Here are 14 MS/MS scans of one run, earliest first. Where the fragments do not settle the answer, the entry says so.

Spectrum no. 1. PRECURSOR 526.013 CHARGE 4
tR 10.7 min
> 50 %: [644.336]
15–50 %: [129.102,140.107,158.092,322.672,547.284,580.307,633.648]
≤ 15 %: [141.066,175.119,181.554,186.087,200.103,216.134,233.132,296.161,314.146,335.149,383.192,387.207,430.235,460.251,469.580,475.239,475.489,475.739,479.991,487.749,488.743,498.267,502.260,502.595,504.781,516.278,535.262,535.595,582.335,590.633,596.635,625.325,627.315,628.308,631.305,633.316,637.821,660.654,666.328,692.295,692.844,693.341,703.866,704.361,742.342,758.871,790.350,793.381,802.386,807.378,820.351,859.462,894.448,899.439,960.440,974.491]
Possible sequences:
#1 NAQK[Propionyl]SNQN[Deamidated]GKDSKPSSTPR [90%]
Chemical formula: C84H141N29O34 | Monoisotopic mass: 2100.0196 Da | Organism: Homo sapiens | Order not shown by the fragments: N1-A2, N6-Q7, G9-K10, S12-K13, S16-P18
Identified fragments: {"y(6)": 644.336, "y(6)++": 322.672, "a(2)": 158.092, "y(5)": 547.284, "y(11)++": 580.307, "y(16)+++": 596.635, "y(15)++": 802.386, "b(2)": 186.087, "y(8)++": 430.235, "y(12)++": 637.821, "y(15)+++ iso1": 535.595, "y(9)++": 487.749, "y(15)+++": 535.262, "y(8)": 859.462, "y(11)+++": 387.207, "y(13)-NH3++": 693.341, "y(4)": 460.251, "internal SK": 216.134, "y(14)++": 758.871, "b(3)": 314.146, "y(9)": 974.491, "y(15)-H2O++": 793.381, "y(1)": 175.119, "internal AQ": 200.103, "y(6)-NH3": 627.315, "y(16)++": 894.448, "y(13)-H2O++": 692.844, "b(4)": 498.267}

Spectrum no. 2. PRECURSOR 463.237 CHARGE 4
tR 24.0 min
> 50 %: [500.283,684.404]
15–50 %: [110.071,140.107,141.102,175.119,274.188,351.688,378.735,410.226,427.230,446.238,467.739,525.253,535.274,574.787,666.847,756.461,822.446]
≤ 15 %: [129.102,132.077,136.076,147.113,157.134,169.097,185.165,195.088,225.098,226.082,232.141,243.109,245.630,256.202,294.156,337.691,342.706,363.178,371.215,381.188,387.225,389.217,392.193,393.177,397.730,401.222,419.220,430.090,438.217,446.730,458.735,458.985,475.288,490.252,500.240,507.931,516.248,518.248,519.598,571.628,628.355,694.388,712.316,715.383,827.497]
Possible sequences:
#1 HGVSHK[Propionyl]VDDSSGSIGRR [90%]
Chemical formula: C75H124N28O27 | Monoisotopic mass: 1848.9191 Da | Organism: Homo sapiens | Order not shown by the fragments: S10-R16
Identified fragments: {"y(11)++": 574.787, "y(10)++": 525.253, "y(8)++": 410.226, "imm H": 110.071, "y(9)++": 467.739, "y(12)++": 666.847, "b(6)++": 351.688, "y(1)": 175.119, "b(5)": 518.248, "y(16)+++": 571.628, "b(4)": 381.188, "b(4)-H2O": 363.178, "b(2)": 195.088, "b(8)++": 458.735, "precursor-NH3++++": 458.985, "b(5)-H2O": 500.240, "y(6)-NH3": 628.355, "b(7)++": 401.222, "y(3)-NH3": 371.215, "b(3)": 294.156, "a(5)": 490.252, "y(14)+++": 519.598, "b(9)++": 516.248, "y(7)-NH3": 715.383}

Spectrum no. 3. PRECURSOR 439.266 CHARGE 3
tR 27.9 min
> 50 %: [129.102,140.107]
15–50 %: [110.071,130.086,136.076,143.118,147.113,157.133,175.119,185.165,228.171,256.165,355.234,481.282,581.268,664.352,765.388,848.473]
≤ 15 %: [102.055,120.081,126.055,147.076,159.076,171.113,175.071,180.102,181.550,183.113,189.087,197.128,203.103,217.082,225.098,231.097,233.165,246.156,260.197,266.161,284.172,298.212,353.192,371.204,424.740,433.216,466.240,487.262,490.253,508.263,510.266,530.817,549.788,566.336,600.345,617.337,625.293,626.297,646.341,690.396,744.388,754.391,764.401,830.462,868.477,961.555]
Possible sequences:
#1 K[Propionyl]AVLK[Propionyl]GVHSHK [90%]
Chemical formula: C60H102N18O15 | Monoisotopic mass: 1314.7772 Da | Organism: Homo sapiens | Order not shown by the fragments: G6-V7
Identified fragments: {"y(1)-H2O": 129.102, "a(2)": 228.171, "y(6)": 664.352, "imm H": 110.071, "b(3)": 355.234, "y(1)": 147.113, "y(7)": 848.473, "b(2)": 256.165, "a(1)": 157.133, "y(1)-NH3": 130.086, "y(8)++": 481.282, "y(4)-H2O": 490.253, "y(4)": 508.263, "y(7)++": 424.740, "y(8)": 961.555, "y(3)": 371.204, "y(9)++": 530.817, "y(6)-H2O": 646.341, "y(2)": 284.172, "y(2)-H2O": 266.161, "y(7)-H2O": 830.462, "y(10)++": 566.336, "y(3)-H2O": 353.192}

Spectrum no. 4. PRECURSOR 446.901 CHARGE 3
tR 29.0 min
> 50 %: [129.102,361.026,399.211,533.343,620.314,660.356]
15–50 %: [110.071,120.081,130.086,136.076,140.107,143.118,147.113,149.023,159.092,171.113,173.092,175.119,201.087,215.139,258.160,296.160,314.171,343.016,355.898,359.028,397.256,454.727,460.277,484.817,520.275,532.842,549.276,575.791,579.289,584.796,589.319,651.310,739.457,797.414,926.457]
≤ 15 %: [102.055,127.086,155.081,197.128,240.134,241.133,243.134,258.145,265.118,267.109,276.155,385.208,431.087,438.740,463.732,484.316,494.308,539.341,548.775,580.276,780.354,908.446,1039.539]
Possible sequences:
#1 VAEIEHAEK[Propionyl]EK [90%]
Chemical formula: C58H95N15O21 | Monoisotopic mass: 1337.6827 Da | Organism: Homo sapiens | Order not shown by the fragments: none
Identified fragments: {"y(1)-H2O": 129.102, "y(10)++": 620.314, "y(5)": 660.356, "y(6)++": 399.211, "y(6)": 797.414, "a(2)": 143.118, "imm H": 110.071, "y(9)-H2O++": 575.791, "y(7)": 926.457, "y(1)": 147.113, "b(2)": 171.113, "y(3)": 460.277, "y(9)++": 584.796, "y(8)++": 520.275, "y(4)": 589.319, "y(7)-H2O++": 454.727, "y(1)-NH3": 130.086, "internal AEI": 314.171, "internal AEI-H2O": 296.160, "y(2)-H2O": 258.145, "imm E": 102.055, "y(7)++": 463.732, "y(8)": 1039.539, "y(7)-H2O": 908.446, "internal AEK[Propionyl]": 385.208, "y(2)": 276.155}

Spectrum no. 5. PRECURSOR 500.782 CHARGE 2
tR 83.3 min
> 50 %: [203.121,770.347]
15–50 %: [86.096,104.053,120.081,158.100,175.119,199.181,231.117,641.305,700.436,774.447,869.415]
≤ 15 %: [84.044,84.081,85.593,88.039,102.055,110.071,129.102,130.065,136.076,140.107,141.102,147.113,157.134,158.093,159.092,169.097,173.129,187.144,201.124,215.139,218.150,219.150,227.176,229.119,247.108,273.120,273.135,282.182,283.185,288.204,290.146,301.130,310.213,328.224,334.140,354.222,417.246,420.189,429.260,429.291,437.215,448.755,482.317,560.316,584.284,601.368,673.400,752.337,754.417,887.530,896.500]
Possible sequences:
#1 NWVK[Propionyl]ELR [75%]
Identified fragments: {"imm L/I": 86.096, "y(1)": 175.119, "y(5)": 700.436, "a(2)": 273.135, "y(4)": 601.368, "b(2)": 301.130, "y(2)": 288.204, "imm W": 159.092, "imm E": 102.055, "y(3)": 417.246, "y(1)-NH3": 158.093, "imm E-H2O": 84.044}

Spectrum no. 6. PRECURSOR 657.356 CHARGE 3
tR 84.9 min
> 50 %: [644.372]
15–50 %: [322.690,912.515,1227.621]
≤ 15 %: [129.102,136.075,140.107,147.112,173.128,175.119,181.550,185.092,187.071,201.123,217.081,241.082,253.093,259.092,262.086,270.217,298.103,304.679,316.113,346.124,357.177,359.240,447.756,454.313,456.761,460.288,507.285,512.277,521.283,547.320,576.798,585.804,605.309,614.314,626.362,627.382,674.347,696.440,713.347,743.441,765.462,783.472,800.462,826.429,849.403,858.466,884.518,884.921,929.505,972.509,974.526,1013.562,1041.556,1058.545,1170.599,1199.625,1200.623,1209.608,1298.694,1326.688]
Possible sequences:
#1 K[Propionyl]IRLESEEEGVPSTAIR [80%]
Identified fragments: {"y(6)": 644.372, "b(10)": 1227.621, "y(6)++": 322.690, "b(7)": 912.515, "b(8)": 1041.556, "y(8)": 800.462, "b(11)": 1326.688, "a(11)": 1298.694, "y(5)": 547.320, "b(5)": 696.440, "b(8)++": 521.283, "y(1)": 175.119, "b(10)++": 614.314, "b(6)": 783.472, "y(4)": 460.288, "b(9)": 1170.599, "y(9)": 929.505, "b(9)++": 585.804, "internal EE-H2O": 241.082, "internal EE": 259.092, "b(7)++": 456.761, "internal EEG": 316.113, "y(7)": 743.441, "internal ESE": 346.124, "b(10)-H2O++": 605.309, "y(6)-H2O": 626.362, "a(10) iso1": 1200.623, "a(2)": 270.217, "internal PSTA": 357.177, "a(10)": 1199.625, "internal EG": 187.071, "b(7)-H2O++": 447.756, "internal ES": 217.081, "b(9)-H2O++": 576.798, "a(8)": 1013.562, "a(7)": 884.518, "b(6)-H2O": 765.462, "y(10)": 1058.545, "b(8)-H2O++": 512.277, "internal EEG-H2O": 298.103, "internal PS": 185.092, "b(10)-H2O": 1209.608, "b(3)": 454.313, "y(3)": 359.240}

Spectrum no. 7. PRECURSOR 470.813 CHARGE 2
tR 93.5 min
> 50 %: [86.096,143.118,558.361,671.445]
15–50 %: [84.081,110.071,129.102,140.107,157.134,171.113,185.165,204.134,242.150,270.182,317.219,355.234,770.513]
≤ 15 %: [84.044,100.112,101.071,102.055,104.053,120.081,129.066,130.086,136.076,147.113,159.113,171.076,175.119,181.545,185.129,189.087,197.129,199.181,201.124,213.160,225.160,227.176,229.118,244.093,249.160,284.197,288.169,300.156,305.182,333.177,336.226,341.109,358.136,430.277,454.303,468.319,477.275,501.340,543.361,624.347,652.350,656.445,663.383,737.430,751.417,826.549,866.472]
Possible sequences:
#1 GLVLGK[Propionyl]LGK [90%]
Chemical formula: C44H81N11O11 | Monoisotopic mass: 939.6117 Da | Organism: Homo sapiens | Order not shown by the fragments: G1-L2
Identified fragments: {"imm L/I": 86.096, "y(5)": 558.361, "y(6)": 671.445, "a(2)": 143.118, "b(2)": 171.113, "b(3)": 270.182, "y(7)": 770.513, "internal LGK[Propionyl]": 355.234, "y(3)": 317.219, "internal LV-CO": 185.165, "y(2)": 204.134, "y(1)-H2O": 129.102, "internal GK[Propionyl]": 242.150, "imm K-NH3": 84.081, "y(1)": 147.113, "internal LV": 213.160, "y(4)": 501.340, "y(1)-NH3": 130.086, "internal VLGK[Propionyl]": 454.303, "internal LGK[Propionyl]L": 468.319, "y(6)++": 336.226}

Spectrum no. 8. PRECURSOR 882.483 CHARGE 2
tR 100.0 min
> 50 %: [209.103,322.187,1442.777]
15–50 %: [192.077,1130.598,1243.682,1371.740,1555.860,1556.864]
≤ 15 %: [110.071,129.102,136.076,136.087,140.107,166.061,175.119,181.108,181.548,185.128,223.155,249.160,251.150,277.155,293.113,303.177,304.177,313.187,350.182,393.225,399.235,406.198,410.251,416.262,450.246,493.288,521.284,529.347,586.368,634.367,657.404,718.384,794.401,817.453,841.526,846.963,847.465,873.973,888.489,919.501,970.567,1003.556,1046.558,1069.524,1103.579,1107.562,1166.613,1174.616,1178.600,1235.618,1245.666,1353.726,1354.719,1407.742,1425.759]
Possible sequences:
#1 AHIAQLC[Carbamidomethyl]EK[Propionyl]AGLLQR [90%]
Chemical formula: C76H130N24O22S | Monoisotopic mass: 1762.9512 Da | Organism: Homo sapiens | Order not shown by the fragments: none
Identified fragments: {"b(2)": 209.103, "b(3)": 322.187, "y(12)": 1442.777, "y(9)": 1130.598, "y(13) iso1": 1556.864, "y(13)": 1555.860, "y(10)": 1243.682, "y(11)": 1371.740, "b(4)": 393.225, "y(1)": 175.119, "b(5)": 521.284, "a(2)": 181.108, "y(5)": 586.368, "y(6)": 657.404, "y(7)": 841.526, "b(6)": 634.367, "y(11)-NH3": 1354.719, "y(8)": 970.567, "imm H": 110.071, "y(3)": 416.262, "y(14)++ iso1": 847.465, "b(3)-H2O": 304.177, "internal HI-CO": 223.155, "y(2)": 303.177, "b(9)": 1107.562, "internal IAQ": 313.187, "y(14)++": 846.963, "precursor-NH3++": 873.973, "internal HI": 251.150, "y(12)-NH3": 1425.759, "a(5)": 493.288, "y(11)-H2O": 1353.726, "b(10)": 1178.600, "internal IA": 185.128, "internal HIAQ": 450.246, "b(11)": 1235.618, "y(3)-NH3": 399.235, "b(7)": 794.401, "y(4)": 529.347}

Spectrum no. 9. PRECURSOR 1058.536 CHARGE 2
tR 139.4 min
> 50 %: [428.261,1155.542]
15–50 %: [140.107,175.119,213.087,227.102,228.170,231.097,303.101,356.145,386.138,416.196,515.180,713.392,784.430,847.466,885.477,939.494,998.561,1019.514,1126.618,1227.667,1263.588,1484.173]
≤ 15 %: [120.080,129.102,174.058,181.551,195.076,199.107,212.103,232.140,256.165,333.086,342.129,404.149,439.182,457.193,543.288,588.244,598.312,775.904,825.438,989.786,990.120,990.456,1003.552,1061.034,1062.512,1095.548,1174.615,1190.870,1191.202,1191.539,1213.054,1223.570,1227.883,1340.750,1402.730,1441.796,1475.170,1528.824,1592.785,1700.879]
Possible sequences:
#1 K[Propionyl]AC[Carbamidomethyl]GDSTLTQITAGLDPVGR [85%]
Chemical formula: C88H150N26O32S | Monoisotopic mass: 2115.0630 Da | Organism: Homo sapiens | Order not shown by the fragments: K1-A2, G4-D5, G14-L15, P17-V18
Identified fragments: {"y(4)": 428.261, "y(9)": 885.477, "y(12)": 1227.667, "y(1)": 175.119, "y(10)": 998.561, "b(3)": 416.196, "y(11)": 1126.618, "a(2)": 228.170, "y(7)": 713.392, "y(8)": 784.430, "b(2)": 256.165, "y(13)": 1340.750, "y(15)": 1528.824, "y(5)": 543.288, "y(17)": 1700.879, "b(5)": 588.244, "y(14)": 1441.796, "y(2)": 232.140, "internal C[Carbamidomethyl]GD": 333.086, "b(9)": 990.456}

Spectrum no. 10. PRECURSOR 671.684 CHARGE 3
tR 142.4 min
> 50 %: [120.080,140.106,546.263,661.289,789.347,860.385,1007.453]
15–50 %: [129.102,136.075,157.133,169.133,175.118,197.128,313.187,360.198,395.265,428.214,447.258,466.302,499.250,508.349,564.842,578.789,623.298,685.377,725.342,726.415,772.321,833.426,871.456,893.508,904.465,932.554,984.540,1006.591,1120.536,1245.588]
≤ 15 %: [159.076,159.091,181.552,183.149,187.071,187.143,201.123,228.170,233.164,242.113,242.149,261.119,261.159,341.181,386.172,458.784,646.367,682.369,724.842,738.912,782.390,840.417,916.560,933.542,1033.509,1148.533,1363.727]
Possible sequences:
#1 DAGK[Propionyl]APLK[Propionyl]IFAQDGEGQR [90%]
Chemical formula: C88H141N25O29 | Monoisotopic mass: 2012.0327 Da | Organism: Homo sapiens | Order not shown by the fragments: D1-A2, G3-K4, P6-K8, G14-E15, G16-Q17
Identified fragments: {"y(9)": 1007.453, "y(8)": 860.385, "y(5)": 546.263, "y(6)": 661.289, "y(7)": 789.347, "imm F": 120.080, "internal PLK[Propionyl]": 395.265, "y(10)": 1120.536, "b(5)": 499.250, "y(1)": 175.118, "b(8)": 893.508, "y(3)": 360.198, "b(4)": 428.214, "y(7)-NH3": 772.321, "internal AGK[Propionyl]": 313.187, "b(9)": 1006.591, "internal PLK[Propionyl]I": 508.349, "b(8)++": 447.258, "internal K[Propionyl]APL": 466.302, "a(2)": 159.076, "internal IF-CO": 233.164, "internal GK[Propionyl]": 242.149, "b(2)": 187.071, "y(7)-H2O++": 386.172, "internal IF": 261.159}

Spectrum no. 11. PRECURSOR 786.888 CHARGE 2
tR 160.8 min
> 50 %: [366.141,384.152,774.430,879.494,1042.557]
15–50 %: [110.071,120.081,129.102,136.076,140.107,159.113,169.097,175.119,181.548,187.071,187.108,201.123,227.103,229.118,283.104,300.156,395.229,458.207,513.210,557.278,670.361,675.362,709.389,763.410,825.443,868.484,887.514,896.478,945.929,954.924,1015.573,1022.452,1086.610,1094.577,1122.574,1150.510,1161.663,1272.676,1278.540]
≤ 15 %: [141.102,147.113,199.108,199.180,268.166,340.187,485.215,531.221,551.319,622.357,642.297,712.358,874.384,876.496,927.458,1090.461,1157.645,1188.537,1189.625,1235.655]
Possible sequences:
#1 AN[Ammonia-loss]NTFYGLSAGVFTK [35%]
#2 ANN[Ammonia-loss]TFYGLSAGVFTK [35%]
Too few site-determining ions to place the modification firmly.
Identified fragments for the leading candidate: {"b(4)-H2O": 366.141, "y(10)": 1042.557, "y(9)": 879.494, "b(4)": 384.152, "b(5)-H2O": 513.210, "y(7)": 709.389, "imm F": 120.081, "y(3)": 395.229, "b(10)": 1022.452, "b(3)": 283.104, "y(1)-H2O": 129.102, "imm Y": 136.076, "y(5)": 551.319, "y(11)": 1189.625, "b(5)": 531.221, "y(6)": 622.357, "y(1)": 147.113}

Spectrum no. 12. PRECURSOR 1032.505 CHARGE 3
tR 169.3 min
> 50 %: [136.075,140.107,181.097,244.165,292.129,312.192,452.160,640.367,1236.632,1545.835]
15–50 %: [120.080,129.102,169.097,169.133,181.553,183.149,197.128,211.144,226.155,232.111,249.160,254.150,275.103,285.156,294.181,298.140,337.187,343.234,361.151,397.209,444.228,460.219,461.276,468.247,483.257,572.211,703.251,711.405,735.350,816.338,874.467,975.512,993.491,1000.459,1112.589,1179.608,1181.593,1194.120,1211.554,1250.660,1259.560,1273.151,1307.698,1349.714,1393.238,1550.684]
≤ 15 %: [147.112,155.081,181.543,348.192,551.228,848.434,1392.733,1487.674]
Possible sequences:
#1 YQC[Carbamidomethyl]VK[Carbamidomethyl]LNDGHFMPVLGFGTYAPAEVPK [40%]
#2 YQC[Carbamidomethyl]VKLNDGHFM[Carbamidomethyl]PVLGFGTYAPAEVPK [10%]
#3 YQC[Carbamidomethyl]VKLNDGH[Carbamidomethyl]FMPVLGFGTYAPAEVPK [10%]
#4 YQC[Carbamidomethyl]VKLND[Carbamidomethyl]GHFMPVLGFGTYAPAEVPK [10%]
Too few site-determining ions to place the modification firmly.
Identified fragments for the leading candidate: {"b(2)": 292.129, "imm Y": 136.075, "y(2)": 244.165, "y(6)": 640.367, "y(12)": 1236.632, "b(3)": 452.160, "y(15)": 1545.835, "internal PAE": 298.140, "internal PAEV": 397.209, "y(13)": 1349.714, "y(2)-H2O": 226.155, "y(8)": 874.467, "y(1)-H2O": 129.102, "internal PV-CO": 169.133, "b(12)": 1550.684, "y(7)": 711.405, "internal PV": 197.128, "y(11)": 1179.608, "b(2)-NH3": 275.103, "internal AP": 169.097, "imm F": 120.080, "y(9)": 975.512, "y(23)++": 1273.151, "y(3)": 343.234, "b(4)": 551.228, "y(1)": 147.112}

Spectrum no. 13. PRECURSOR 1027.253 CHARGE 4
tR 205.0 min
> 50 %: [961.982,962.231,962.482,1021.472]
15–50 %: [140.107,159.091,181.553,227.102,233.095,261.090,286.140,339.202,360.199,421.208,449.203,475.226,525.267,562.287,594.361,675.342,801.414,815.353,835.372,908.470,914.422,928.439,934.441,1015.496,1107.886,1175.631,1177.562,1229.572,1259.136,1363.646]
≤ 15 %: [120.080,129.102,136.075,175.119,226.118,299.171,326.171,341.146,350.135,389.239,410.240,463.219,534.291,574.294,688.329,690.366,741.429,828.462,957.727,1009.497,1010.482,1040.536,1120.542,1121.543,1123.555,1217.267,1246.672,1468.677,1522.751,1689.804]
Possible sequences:
#1 MEPENK[Propionyl]YLPELMAEKDSLDPSFTHAMQLLTAEIEK selected as M+1 [40%]
Identified fragments: {"y(33)++++ iso1": 962.231, "y(33)++++ iso2": 962.482, "y(33)++++": 961.982, "y(16)++": 908.470, "y(27)+++": 1015.496, "a(2)": 233.095, "y(10)": 1175.631, "b(2)": 261.090, "y(11)": 1246.672, "y(1)-H2O": 129.102, "y(27)++": 1522.751, "y(20)++": 1123.555, "imm Y": 136.075, "imm F": 120.080, "y(3)": 389.239, "y(6)": 690.366}

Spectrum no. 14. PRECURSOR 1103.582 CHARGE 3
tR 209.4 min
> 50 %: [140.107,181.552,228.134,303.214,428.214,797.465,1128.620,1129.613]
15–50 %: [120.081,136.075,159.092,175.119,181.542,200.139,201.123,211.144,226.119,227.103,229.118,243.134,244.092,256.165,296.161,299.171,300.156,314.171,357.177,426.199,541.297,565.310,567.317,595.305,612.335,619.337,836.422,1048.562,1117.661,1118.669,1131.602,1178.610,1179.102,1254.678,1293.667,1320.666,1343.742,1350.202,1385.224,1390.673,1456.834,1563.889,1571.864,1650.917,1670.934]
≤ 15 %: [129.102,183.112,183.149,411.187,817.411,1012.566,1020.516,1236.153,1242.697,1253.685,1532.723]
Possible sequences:
#1 NLEALALDLMEPEQAVDLTLPK[Carbamidomethyl]VEAMNKR [65%]
#2 NLEALALDLMEPEQAVDLTLPKVE[Carbamidomethyl]AMNKR [5%]
Too few site-determining ions to place the modification firmly.
Identified fragments for the leading candidate: {"y(9)": 1129.613, "b(2)": 228.134, "b(4)": 428.214, "y(2)": 303.214, "b(3)": 357.177, "internal PEQA": 426.199, "a(2)": 200.139, "y(1)": 175.119, "y(13)": 1571.864, "y(20)++ iso1": 1179.102, "y(18)++": 1048.562, "y(11)": 1343.742, "b(6)": 612.335, "y(12)": 1456.834, "internal ALD": 300.156, "y(9)++": 565.310, "b(5)": 541.297, "internal LEA-H2O": 296.161, "internal LE": 243.134, "internal EP": 227.103, "internal LD": 229.118, "internal LP": 211.144, "internal ALA": 256.165, "internal LD-CO": 201.123, "internal LEA": 314.171, "y(14)": 1670.934, "y(20)++": 1178.610, "b(6)-NH3": 595.305, "y(5)": 619.337, "internal QAV": 299.171, "internal LP-CO": 183.149, "y(10)": 1242.697, "b(4)-NH3": 411.187}

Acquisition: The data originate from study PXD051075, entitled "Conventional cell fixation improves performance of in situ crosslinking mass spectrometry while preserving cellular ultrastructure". The study's record names Escherichia coli and Homo sapiens. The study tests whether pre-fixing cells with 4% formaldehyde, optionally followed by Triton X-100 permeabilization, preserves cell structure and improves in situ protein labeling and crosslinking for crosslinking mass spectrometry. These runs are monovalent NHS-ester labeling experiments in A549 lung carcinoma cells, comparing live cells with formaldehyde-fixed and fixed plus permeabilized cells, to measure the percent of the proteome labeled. Conditions of this sample: strain: A549; material: cells; treatment: no fixation; dose: 1 mM labeling reagent; time: 30 min labeling; medium: Ham's F-12K with 10% FBS. Digestion was done with trypsin. Instrument used: Orbitrap Eclipse. Fragmentation used: HCD.